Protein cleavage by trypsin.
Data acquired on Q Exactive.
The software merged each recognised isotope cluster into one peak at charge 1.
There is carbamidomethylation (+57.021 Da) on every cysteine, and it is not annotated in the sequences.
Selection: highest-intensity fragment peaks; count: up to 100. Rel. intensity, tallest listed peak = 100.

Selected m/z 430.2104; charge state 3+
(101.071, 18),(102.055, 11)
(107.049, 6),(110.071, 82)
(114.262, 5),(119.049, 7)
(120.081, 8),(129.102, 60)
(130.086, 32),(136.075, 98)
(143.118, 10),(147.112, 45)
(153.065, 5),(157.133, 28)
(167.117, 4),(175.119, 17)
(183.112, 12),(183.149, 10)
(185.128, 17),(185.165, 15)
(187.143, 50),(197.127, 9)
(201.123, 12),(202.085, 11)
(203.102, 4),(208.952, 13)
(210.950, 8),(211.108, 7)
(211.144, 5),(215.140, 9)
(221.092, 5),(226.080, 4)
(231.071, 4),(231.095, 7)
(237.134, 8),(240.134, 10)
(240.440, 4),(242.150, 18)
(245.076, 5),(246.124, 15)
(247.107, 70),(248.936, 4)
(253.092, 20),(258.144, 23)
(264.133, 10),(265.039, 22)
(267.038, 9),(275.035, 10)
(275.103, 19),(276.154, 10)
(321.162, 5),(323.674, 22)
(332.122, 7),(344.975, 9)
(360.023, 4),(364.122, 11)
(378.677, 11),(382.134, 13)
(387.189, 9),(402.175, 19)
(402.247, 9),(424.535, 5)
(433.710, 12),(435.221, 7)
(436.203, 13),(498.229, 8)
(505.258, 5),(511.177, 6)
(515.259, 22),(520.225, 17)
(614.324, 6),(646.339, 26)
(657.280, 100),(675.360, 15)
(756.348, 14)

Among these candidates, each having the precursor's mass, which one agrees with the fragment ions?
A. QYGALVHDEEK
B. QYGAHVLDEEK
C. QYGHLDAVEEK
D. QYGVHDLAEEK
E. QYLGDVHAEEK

A fits best. b and y ions that find a matching peak: 8 for A, 5 for B, 3 for C, 3 for D and 3 for E.

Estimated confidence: very high
Matched peaks: 101.071 a1; 102.055 imm. E; 110.071 imm. H; 129.102 y1-H2O; 130.086 y1-NH3; 136.075 imm. Y; 147.112 y1; 157.133 internal-AL-CO; 185.128 internal-AL; 203.102 y3++; 221.092 internal-YG; 237.134 internal-VH; 242.150 internal-GAL; 245.076 internal-DE; 253.092 internal-HD; 258.144 y2-H2O; 264.133 a2; 275.103 b2-NH3; 276.154 y2; 332.122 b3-NH3; 364.122 internal-HDE-H2O; 378.677 y6++; 382.134 internal-HDE; 387.189 y3-H2O; 402.175 b4-H2O; 424.535 precursor-NH3+++; 433.710 b8-H2O++; 435.221 y7++; 498.229 b9-H2O++; 511.177 internal-HDEE; 515.259 b5-H2O; 520.225 y4; 614.324 b6-H2O; 657.280 y5; 756.348 y6